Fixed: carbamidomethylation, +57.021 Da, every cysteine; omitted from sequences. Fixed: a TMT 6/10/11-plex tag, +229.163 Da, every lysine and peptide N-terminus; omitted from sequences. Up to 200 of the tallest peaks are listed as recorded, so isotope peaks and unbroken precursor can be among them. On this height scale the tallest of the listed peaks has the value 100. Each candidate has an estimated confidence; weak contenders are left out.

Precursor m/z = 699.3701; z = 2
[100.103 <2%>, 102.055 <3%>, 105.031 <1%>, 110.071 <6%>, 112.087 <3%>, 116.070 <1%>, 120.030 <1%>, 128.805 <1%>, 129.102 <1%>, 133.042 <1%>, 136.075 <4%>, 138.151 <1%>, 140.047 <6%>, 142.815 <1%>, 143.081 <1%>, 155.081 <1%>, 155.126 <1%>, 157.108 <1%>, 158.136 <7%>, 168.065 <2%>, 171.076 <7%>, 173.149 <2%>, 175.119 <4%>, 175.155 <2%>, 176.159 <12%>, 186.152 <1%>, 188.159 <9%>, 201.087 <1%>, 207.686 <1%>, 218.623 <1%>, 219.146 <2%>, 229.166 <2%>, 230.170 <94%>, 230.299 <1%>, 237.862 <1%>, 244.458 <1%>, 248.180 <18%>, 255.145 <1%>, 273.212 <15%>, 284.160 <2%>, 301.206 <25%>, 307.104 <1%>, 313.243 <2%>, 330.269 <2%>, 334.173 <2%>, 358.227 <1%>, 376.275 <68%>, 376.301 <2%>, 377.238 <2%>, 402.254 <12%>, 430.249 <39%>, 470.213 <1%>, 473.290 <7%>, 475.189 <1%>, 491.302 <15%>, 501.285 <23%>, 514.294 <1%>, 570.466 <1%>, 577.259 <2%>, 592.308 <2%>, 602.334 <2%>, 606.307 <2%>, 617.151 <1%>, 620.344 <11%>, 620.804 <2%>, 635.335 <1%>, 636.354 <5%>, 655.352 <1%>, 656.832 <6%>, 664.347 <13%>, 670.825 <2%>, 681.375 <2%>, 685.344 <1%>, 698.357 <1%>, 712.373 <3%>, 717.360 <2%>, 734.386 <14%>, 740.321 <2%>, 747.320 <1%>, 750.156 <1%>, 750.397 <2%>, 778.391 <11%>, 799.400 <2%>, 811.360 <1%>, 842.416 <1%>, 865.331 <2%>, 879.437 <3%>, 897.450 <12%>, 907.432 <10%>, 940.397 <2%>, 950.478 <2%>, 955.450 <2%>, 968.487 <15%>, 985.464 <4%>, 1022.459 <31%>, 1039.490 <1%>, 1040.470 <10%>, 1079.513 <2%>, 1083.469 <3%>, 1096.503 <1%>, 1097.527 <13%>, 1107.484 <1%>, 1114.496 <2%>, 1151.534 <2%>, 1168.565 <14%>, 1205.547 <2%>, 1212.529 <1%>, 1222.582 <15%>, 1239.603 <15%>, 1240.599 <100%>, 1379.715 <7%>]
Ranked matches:
#1 AEAYNEDK - 0.99
PTMs: only the fixed ones | Chemical formula: C55[13C]8H98N12[15N]2O21 | Mass error: +1.2 ppm | Bond coverage: 7 of 7 | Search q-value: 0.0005 | Protein match: RRM domain-containing protein (NEMVEDRAFT_v1g89765, A7RQK4) | Location: 489-496
Peak identities: y1 = 376.275, y2 = 491.302, y3 = 620.344, y4 = 734.386, y5 = 897.450, y6 = 968.487, y7 = 1097.527, b1 = 301.206, b2 = 430.249, b3 = 501.285, b4 = 664.347, b5 = 778.391, b6 = 907.432, b7 = 1022.459, y3-18 = 602.334, y4-17 = 717.360, y5-18 = 879.437, y6-18 = 950.478, y7-18 = 1079.513, a1 = 273.212, a2 = 402.254, a3 = 473.290, a4 = 636.354, a5 = 750.397, int EA = 201.087, immonium E = 102.055, immonium Y = 136.075, whole tag = 230.170

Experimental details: This one is from Nematostella vectensis. Recorded for this sample: material: decellularized mesoglea (extracellular matrix). Protein cleavage by trypsin. The instrument in this experiment was Q Exactive.